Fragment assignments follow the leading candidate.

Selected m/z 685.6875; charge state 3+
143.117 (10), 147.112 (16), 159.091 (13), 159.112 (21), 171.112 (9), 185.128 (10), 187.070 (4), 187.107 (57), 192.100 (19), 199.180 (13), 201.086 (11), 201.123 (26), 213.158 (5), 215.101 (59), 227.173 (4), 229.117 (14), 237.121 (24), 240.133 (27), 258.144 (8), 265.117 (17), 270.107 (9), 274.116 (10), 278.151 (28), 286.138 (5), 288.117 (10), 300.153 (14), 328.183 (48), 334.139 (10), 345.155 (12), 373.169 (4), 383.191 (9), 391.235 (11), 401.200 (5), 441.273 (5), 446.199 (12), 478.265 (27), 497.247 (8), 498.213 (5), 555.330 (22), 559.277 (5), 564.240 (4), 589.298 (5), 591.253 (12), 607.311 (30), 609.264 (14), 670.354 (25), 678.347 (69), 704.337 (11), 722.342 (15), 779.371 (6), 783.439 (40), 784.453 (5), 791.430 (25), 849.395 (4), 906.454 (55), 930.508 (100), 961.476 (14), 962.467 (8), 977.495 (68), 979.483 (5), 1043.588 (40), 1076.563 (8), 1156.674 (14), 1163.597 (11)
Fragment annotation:
- 143.12: internal-IG-28
- 147.11: y1
- 159.09: imm W
- 159.11: internal-SV-28
- 171.11: internal-IG
- 185.13: internal-AI
- 187.07: internal-AD
- 187.11: internal-SV
- 201.09: internal-AE
- 201.12: internal-LS
- 229.12: internal-DL
- 237.12: a2
- 240.13: internal-GLS-18
- 258.14: internal-GLS
- 265.12: b2
- 270.11: internal-AES-18
- 274.12: internal-SW
- 278.15: y2
- 286.14: internal-VAD
- 288.12: internal-AES
- 300.15: internal-ADL
- 334.14: b3-18
- 345.16: internal-SWA
- 373.17: internal-SVAD
- 391.24: y3
- 401.20: internal-LAES
- 446.20: internal-TSWA
- 478.27: y4
- 589.30: y5-18
- 591.25: b5-18
- 607.31: y5
- 609.26: b5
- 678.35: y6
- 704.34: b6-18
- 722.34: b6
- 779.37: b7
- 791.43: y7
- 906.45: y8
- 961.48: b9-18
- 977.50: y9
- 979.48: b9
- 1076.56: y10
- 1163.60: y11
Peptide candidates:
  YTSWAIGLSVADLAESIMK (very strong, 99%)
Mods: none
Molecular formula: C93H147N21O29S
Mass error: +0.6 ppm
Explained intensity: 64%
Backbone bonds with an ion: 15 of 18
Protein: L-lactate dehydrogenase A chain (LDHA, P00338)
Location: 247-265
Protein's organism: Homo sapiens
Stretches of unproven order: Y1-T2, S3-A5

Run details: Sample from Homo sapiens. Peptide fragmentation: HCD.